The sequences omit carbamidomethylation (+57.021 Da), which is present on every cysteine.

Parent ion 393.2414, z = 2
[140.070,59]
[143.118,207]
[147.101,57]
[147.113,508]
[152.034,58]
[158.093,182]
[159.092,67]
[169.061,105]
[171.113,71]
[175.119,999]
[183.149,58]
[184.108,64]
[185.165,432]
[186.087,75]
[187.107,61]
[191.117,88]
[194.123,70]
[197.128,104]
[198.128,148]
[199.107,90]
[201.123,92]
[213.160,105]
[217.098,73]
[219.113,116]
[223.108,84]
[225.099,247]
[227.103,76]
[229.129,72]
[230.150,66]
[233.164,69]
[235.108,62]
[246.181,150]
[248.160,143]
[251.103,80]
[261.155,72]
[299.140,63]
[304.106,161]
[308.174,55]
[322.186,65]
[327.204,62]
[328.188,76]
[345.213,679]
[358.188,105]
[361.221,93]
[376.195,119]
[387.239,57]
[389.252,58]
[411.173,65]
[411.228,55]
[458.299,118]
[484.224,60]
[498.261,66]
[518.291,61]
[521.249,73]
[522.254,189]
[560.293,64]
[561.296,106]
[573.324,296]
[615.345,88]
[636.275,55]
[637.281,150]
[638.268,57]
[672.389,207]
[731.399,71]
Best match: IVDIPTK
Posterior probability: 95%
Also possible: LVDIPTK, 5%
I/L variants: identical fragment masses.
PTMs: none | Molecular formula: C36H64N8O11 | Share of listed intensity explained: 32% | Bonds covered: 6 of 6 | Neutral mass: 784.468 Da
Explained peaks for the leading candidate:
y3: 345.213
y1: 147.113
a2: 185.165
y5: 573.324
y6: 672.389
y2: 248.160
y4: 458.299
b2: 213.160
b3: 328.188
y2-18: 230.150
y3-18: 327.204

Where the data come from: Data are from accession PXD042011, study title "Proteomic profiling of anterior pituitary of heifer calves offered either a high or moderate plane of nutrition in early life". This sample is of Bos taurus origin. Sample details: material: anterior pituitary; treatment: high plane of nutrition; time: 21 weeks of age. The protein sample was treated with trypsin for digestion. How were the spectra acquired? On Q Exactive HF, using HCD.